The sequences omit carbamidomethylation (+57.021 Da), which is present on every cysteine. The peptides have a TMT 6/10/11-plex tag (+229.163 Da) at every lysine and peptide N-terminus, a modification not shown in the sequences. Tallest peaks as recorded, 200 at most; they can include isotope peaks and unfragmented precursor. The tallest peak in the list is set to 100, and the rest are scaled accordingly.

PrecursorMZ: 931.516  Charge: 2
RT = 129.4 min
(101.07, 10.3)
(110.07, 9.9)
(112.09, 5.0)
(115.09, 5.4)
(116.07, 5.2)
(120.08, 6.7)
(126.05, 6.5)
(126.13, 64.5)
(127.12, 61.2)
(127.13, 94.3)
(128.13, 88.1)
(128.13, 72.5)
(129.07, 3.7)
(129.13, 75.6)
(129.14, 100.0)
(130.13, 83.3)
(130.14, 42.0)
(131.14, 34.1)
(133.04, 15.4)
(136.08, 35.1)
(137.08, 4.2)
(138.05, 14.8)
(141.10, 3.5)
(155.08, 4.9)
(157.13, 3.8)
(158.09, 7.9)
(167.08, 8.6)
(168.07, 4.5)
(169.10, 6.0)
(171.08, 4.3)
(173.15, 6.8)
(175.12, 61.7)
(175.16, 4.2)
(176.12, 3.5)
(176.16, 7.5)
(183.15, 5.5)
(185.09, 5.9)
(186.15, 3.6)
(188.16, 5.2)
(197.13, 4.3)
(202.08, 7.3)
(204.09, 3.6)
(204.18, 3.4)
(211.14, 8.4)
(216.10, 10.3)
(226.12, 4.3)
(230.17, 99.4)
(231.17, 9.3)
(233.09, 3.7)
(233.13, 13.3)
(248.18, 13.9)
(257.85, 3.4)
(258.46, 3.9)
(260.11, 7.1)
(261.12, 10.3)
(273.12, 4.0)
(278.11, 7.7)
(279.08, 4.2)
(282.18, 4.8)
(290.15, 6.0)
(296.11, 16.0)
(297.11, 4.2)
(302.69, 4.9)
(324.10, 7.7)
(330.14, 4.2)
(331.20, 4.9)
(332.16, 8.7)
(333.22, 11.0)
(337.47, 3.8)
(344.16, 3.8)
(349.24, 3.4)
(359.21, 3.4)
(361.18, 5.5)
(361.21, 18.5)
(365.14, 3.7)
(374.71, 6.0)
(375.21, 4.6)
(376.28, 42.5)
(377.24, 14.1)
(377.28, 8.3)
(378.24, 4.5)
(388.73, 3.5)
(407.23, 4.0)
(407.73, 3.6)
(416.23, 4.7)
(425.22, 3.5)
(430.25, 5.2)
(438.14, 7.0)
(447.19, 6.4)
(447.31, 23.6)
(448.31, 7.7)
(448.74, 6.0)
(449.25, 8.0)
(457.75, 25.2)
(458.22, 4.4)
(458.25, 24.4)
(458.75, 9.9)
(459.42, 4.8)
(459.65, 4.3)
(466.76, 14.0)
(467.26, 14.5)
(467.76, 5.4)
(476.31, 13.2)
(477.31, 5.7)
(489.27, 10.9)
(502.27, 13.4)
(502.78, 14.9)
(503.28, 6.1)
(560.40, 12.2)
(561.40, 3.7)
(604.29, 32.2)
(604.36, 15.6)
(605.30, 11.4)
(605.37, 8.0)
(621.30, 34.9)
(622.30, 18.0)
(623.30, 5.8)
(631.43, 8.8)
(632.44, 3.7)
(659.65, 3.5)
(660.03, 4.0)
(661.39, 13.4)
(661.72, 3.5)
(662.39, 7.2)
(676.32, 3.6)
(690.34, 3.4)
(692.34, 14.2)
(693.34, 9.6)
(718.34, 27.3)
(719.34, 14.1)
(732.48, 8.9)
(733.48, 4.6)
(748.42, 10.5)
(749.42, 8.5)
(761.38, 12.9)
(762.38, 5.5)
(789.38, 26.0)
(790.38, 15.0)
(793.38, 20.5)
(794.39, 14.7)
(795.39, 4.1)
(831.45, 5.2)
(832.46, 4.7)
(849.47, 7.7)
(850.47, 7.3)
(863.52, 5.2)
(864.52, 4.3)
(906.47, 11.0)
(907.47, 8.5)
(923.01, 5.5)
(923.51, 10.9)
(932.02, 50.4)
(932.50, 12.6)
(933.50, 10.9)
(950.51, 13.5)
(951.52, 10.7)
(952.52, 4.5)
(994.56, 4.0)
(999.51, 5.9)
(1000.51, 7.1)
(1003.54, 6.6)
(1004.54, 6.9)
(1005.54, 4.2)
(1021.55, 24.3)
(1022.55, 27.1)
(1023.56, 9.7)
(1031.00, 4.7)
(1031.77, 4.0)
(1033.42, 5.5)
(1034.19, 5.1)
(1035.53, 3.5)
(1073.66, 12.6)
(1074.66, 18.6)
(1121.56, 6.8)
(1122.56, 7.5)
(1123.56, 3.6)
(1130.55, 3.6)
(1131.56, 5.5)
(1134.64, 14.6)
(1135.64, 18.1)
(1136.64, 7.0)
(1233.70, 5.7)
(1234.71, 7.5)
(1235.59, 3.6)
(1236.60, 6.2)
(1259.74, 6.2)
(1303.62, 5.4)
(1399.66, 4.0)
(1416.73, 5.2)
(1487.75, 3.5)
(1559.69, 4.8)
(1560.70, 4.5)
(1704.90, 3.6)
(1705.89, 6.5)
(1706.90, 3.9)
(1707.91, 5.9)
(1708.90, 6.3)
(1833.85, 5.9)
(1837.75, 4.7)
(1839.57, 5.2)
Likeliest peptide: MQDNAPLMTALAK (confidence 99%)
Modified residues: only the fixed ones
Elemental formula: C75[13C]8H142N18[15N]2O23S2
Bonds covered: 11 of 12
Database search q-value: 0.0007
Source protein: Signal recognition particle receptor subunit alpha (Srpra, Q9DBG7)
Residues: 523-535
Interpreted peaks:
376.28: y1
447.31: y2
560.40: y3
631.43: y4
732.48: y5
863.52: y6
1073.66: y8
361.21: b1
489.27: b2
604.29: b3
718.34: b4
789.38: b5
999.51: b7
1130.55: b8
333.22: a1
690.34: a4
761.38: a5
282.18: internal-APL
101.07: Imm-Q
230.17: cleaved tag
126.13: reporter ion
127.12: reporter ion
127.13: reporter ion
128.13: reporter ion
128.13: reporter ion
129.13: reporter ion
129.14: reporter ion
130.13: reporter ion
130.14: reporter ion
131.14: reporter ion
231.17: cleaved tag iso1
377.28: y1 iso1
448.31: y2 iso1
561.40: y3 iso1
605.30: b3 iso1
632.44: y4 iso1
719.34: b4 iso1
733.48: y5 iso1
762.38: a5 iso1
790.38: b5 iso1
864.52: y6 iso1
1000.51: b7 iso1

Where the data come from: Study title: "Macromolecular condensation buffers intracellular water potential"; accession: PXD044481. Sample: Mus musculus. Recorded for this sample: material: primary lung fibroblasts; tmt channels: control, hypoosmotic, hyperosmotic, low temperature, high temperature (duplicates) mixed in one run. Protein cleavage by trypsin. Instrument: Q Exactive (fragmentation by HCD).